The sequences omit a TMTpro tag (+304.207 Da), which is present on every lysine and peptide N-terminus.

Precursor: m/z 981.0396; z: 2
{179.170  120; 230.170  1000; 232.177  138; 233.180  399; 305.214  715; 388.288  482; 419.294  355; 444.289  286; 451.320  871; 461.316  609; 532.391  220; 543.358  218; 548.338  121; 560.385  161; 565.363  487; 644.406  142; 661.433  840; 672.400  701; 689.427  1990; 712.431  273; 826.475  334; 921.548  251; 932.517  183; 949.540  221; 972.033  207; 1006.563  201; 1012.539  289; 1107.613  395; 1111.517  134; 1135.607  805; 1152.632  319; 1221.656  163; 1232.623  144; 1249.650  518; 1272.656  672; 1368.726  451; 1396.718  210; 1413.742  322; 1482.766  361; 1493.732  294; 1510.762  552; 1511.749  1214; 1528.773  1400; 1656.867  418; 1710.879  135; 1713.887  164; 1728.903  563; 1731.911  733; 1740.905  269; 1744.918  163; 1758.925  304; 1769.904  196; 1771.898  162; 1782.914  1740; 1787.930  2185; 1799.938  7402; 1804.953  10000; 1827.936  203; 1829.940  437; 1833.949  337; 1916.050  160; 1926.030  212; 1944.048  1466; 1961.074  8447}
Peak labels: 305.21 = tag ion | 451.32 = y1 | 461.32 = b1 | 532.39 = a2 | 543.36 = b2-NH3 | 548.34 = y2-NH3 | 560.39 = b2 | 565.36 = y2 | 661.43 = a3 | 672.40 = b3-NH3 | 689.43 = b3 | 712.43 = y3 | 826.48 = y4 | 921.55 = a5 | 932.52 = b5-NH3 | 949.54 = b5 | 972.03 = precursor-H2O++ | 1006.56 = b6 | 1012.54 = y6 | 1107.61 = a7 | 1135.61 = b7 | 1221.66 = a8 | 1232.62 = b8-NH3 | 1249.65 = b8 | 1272.66 = y8 | 1368.73 = a9 | 1396.72 = b9 | 1482.77 = y10-H2O | 1493.73 = b10-NH3 | 1510.76 = b10 | 1961.07 = precursor
Possible identities: {"RVEPYGENFNK": "99%"}
Modifications: only the fixed ones
Elemental formula: C76[13C]14H139N19[15N]4O25
Theoretical neutral mass: 1960.0664 Da
Precursor mass error: -0.9 ppm
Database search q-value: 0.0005
Species: Homo sapiens
Residues whose order the peaks leave open: P4-Y5

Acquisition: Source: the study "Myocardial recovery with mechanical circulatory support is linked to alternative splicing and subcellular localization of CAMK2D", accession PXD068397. Biological source: Homo sapiens. The protein sample was treated with trypsin for digestion. Source instrument: Q Exactive HF-X. Fragments with a clear isotope pattern were recalculated as singly charged ions.